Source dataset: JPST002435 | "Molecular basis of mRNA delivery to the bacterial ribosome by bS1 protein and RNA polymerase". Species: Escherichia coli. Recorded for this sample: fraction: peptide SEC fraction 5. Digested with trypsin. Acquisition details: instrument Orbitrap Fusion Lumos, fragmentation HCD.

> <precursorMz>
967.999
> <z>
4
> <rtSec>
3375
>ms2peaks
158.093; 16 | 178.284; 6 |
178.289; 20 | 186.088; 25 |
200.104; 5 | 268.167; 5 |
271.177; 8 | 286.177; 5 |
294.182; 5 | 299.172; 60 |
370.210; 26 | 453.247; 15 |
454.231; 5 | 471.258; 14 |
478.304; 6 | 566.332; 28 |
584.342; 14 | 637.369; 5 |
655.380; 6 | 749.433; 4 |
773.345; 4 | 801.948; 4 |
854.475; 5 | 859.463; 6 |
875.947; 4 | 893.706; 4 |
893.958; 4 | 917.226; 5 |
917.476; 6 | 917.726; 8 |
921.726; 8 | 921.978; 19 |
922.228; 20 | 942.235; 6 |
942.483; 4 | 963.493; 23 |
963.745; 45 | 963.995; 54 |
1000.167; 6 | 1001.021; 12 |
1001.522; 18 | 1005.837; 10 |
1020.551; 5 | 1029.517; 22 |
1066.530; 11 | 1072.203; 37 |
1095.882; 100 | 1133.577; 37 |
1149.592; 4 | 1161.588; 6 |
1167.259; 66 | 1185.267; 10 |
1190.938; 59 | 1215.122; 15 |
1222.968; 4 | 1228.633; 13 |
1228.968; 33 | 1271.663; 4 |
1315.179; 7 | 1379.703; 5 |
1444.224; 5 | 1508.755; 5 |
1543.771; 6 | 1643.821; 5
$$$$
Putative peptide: unknown